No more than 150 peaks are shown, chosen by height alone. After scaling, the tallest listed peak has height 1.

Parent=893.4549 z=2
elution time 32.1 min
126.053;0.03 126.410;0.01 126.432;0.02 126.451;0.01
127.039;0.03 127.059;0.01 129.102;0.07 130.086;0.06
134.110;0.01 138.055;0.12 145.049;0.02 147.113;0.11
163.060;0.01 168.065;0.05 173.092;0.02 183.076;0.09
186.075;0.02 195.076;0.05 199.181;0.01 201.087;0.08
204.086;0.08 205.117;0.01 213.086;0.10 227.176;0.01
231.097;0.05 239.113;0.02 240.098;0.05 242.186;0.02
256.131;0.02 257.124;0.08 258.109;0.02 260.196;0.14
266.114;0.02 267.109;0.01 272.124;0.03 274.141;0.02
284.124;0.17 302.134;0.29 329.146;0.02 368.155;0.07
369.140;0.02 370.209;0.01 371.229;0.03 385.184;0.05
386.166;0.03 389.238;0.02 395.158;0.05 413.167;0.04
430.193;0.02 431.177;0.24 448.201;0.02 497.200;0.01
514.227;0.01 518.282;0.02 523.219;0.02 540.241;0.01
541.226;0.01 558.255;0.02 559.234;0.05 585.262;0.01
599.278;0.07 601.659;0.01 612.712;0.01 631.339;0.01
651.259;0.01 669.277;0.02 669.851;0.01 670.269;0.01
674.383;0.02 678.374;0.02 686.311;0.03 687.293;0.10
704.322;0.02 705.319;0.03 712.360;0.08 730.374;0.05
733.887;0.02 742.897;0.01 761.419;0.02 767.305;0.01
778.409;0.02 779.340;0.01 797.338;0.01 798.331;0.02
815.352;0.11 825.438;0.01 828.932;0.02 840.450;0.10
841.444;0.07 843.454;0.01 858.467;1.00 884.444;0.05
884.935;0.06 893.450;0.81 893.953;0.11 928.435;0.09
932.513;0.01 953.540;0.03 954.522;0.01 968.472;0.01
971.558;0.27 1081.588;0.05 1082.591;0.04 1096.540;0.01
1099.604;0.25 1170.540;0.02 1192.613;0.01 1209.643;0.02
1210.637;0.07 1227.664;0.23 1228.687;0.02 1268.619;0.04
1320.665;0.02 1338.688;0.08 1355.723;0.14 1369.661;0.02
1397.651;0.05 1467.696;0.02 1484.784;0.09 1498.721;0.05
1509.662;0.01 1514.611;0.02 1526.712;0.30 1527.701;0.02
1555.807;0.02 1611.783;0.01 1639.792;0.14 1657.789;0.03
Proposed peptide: [Acetyl]-STAEQQQLPSREELK
Assignment confidence: almost certain, 99%
Mass error: +2.7 ppm; Cleavages seen: 14 of 14; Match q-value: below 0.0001; Observed mass: 1784.895 Da; Order taken from the database: none
Fragment annotation: 129.102 y1-H2O | 130.086 y1-NH3 | 147.113 y1 | 173.092 internal TA | 183.076 internal AE-H2O | 201.087 internal AE | 213.086 b2-H2O | 231.097 b2 | 240.098 internal EQ-H2O | 242.186 y2-H2O | 257.124 internal QQ | 258.109 internal EQ | 260.196 y2 | 274.141 a3 | 284.124 b3-H2O | 302.134 b3 | 329.146 internal AEQ | 368.155 internal EQQ-H2O | 370.209 internal QQL | 371.229 y3-H2O | 385.184 internal QQQ | 386.166 internal EQQ | 389.238 y3 | 413.167 b4-H2O | 430.193 internal TAEQ | 431.177 b4 | 514.227 internal EQQQ | 518.282 y4 | 541.226 b5-H2O | 559.234 b5 | 599.278 internal PSREE | 669.277 b6-H2O | 669.851 y11-NH3^2 | 670.269 b6-NH3 | 674.383 y5 | 678.374 y11^2 | 687.293 b6 | 712.360 internal PSREEL | 733.887 y12-H2O^2 | 742.897 y12^2 | 761.419 y6 | 778.409 y13^2 | 797.338 b7-H2O | 798.331 b7-NH3 | 815.352 b7 | 828.932 y14^2 | 840.450 y7-H2O | 858.467 y7 | 884.444 prec-H2O^2 | 884.935 prec-NH3^2 | 893.450 prec^2 | 893.953 prec^2 iso1 | 928.435 b8 | 953.540 y8-H2O | 954.522 y8-NH3 | 971.558 y8 | 1081.588 y9-H2O | 1082.591 y9-H2O iso1 | 1099.604 y9 | 1209.643 y10-H2O | 1210.637 y10-NH3 | 1227.664 y10 | 1268.619 b11 | 1338.688 y11-NH3 | 1355.723 y11 | 1369.661 a12 | 1397.651 b12 | 1484.784 y12 | 1498.721 a13 | 1526.712 b13 | 1555.807 y13 | 1639.792 b14

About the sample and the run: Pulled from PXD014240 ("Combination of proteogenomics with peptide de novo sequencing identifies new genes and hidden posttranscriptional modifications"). Taxon: Sordaria macrospora. Conditions of this sample: strain: R19027 (wild type); genotype: wild type; genome: PRJNA391581; material: mycelium; time: 7 days; medium: BMM liquid medium; method: trypsin digestion, pH 8. Digestion enzyme: trypsin.